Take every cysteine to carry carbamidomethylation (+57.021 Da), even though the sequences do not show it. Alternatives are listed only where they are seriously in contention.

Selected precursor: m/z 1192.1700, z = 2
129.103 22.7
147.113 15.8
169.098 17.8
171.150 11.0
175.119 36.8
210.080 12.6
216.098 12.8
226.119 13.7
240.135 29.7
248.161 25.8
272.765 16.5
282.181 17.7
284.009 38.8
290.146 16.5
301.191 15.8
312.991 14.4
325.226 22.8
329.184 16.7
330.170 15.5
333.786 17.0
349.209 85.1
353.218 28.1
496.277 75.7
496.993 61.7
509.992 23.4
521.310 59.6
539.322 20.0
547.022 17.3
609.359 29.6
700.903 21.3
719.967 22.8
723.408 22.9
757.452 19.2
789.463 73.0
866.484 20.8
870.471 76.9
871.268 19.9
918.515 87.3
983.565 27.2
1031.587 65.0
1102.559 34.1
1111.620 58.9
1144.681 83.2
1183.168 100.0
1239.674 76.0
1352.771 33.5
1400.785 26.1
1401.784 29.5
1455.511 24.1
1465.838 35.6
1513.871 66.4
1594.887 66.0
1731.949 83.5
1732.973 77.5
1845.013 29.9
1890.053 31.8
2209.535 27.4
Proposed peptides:
- APAISVLHELIQQIFNLFTTK: 99%
Mods: none; Calculated mass: 2382.3311 Da; Bonds covered: 18 of 20; From protein: Interferon alpha-1/13 (IFNA1, P01562); Residues: 74-94; Protein's organism: Homo sapiens; Residues the ladder does not order: A1-P2, S5-V6
What each peak is: 129.103 -> y1-18, 147.113 -> y1, 169.098 -> b2, 240.135 -> b3, 248.161 -> y2, 282.181 -> int(PAI), 325.226 -> a4, 349.209 -> y3, 353.218 -> b4, 496.277 -> y4, 521.310 -> b6-18, 539.322 -> b6, 609.359 -> y5, 700.903 -> b13^2, 723.408 -> y6, 757.452 -> b14^2, 789.463 -> b8, 866.484 -> y14^2, 870.471 -> y7, 918.515 -> b9, 983.565 -> y8, 1031.587 -> b10, 1111.620 -> y9, 1144.681 -> b11, 1183.168 -> p-18^2, 1239.674 -> y10, 1352.771 -> y11, 1400.785 -> b13, 1401.784 -> b13 13C, 1465.838 -> y12, 1513.871 -> b14, 1594.887 -> y13, 1731.949 -> y14, 1845.013 -> y15

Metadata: This sample is of Homo sapiens origin. The proteins had been digested by trypsin. MS2 fragmentation method: HCD.